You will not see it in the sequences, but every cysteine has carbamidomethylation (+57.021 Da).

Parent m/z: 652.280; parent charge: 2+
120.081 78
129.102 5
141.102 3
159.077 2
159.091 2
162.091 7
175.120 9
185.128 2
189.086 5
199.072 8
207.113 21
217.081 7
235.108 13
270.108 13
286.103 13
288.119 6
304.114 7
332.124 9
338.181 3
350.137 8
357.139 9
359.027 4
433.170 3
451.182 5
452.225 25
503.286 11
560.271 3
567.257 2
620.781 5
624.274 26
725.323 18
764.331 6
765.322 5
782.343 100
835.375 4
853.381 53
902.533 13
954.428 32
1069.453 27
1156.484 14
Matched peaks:
y(1) +R	175.120
y(2) +Y	338.181
y(3) +N	452.225
y(4) +D	567.257
y(5) +G	624.274
y(6) +T	725.323
y(7) +G	782.343
y(8) +A	853.381
y(9) +T	954.428
y(10) +D	1069.453
y(11) +S	1156.484
b(2) +FS	235.108
b(3) +D	350.137
b(4) +T	451.182
y(7)-H2O	764.331
y(7)-NH3	765.322
y(8)-H2O	835.375
b(3)-H2O	332.124
b(4)-H2O	433.170
a(2)	207.113
internal-GT	159.077
internal-DT-CO	189.086
internal-DT-H2O	199.072
internal-DT	217.081
internal-DTA-H2O	270.108
internal-SDT-H2O	286.103
internal-DTA	288.119
internal-SDT	304.114
imm(F)	120.081
Rank 1: FSDTAGTGDNYR, 0.99
Monoisotopic mass: 1302.5477 Da
Intensity explained: 89%
Source protein: NADP-dependent oxidoreductase domain-containing protein (BJF96_g5202, A0AA44WIF5)
Location: 225-236

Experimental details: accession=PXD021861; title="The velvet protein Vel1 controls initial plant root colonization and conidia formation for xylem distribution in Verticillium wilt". Derived from Verticillium dahliae JR2. Proteins were cut into peptides with trypsin. Acquisition instrument: Q Exactive HF. The software merged each recognised isotope cluster into one peak at charge 1.